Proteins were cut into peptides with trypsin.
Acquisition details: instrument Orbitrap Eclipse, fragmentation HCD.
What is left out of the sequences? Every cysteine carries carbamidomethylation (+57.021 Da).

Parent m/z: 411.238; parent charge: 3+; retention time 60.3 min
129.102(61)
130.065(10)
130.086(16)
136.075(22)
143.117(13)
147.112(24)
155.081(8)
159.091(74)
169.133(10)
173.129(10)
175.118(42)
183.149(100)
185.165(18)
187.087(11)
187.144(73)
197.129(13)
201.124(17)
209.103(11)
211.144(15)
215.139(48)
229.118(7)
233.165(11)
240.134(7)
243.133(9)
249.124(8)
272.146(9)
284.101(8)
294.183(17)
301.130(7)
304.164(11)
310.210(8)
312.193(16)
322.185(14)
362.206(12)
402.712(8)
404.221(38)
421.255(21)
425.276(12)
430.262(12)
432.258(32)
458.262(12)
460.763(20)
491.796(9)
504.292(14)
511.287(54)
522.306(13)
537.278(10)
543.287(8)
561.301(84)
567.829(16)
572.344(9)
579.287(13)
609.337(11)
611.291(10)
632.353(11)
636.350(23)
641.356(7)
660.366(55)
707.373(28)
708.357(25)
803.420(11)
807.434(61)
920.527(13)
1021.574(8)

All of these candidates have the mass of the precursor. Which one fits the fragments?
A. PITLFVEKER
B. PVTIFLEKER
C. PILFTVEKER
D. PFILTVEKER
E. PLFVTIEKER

A, PITLFVEKER. How many b and y ions does each candidate match? 16 for A, 6 for B, 10 for C, 7 for D and 8 for E.

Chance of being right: 99%
Fragment ions:
| m/z | ion |
|---|---|
| 175.118 | y1 |
| 304.164 | y2 |
| 432.258 | y3 |
| 561.301 | y4 |
| 660.366 | y5 |
| 807.434 | y6 |
| 404.221 | y6^2+ |
| 920.527 | y7 |
| 460.763 | y7^2+ |
| 1021.574 | y8 |
| 511.287 | y8^2+ |
| 567.829 | y9^2+ |
| 211.144 | b2 |
| 312.193 | b3 |
| 425.276 | b4 |
| 572.344 | b5 |
| 543.287 | y4-H2O |
| 272.146 | y4-H2O^2+ |
| 294.183 | b3-H2O |
| 183.149 | a2 |
| 187.144 | IT-CO internal |
| 197.129 | IT-H2O internal |
| 201.124 | VE-CO internal |
| 215.139 | IT internal |
| 229.118 | VE internal |
| 362.206 | TLF internal |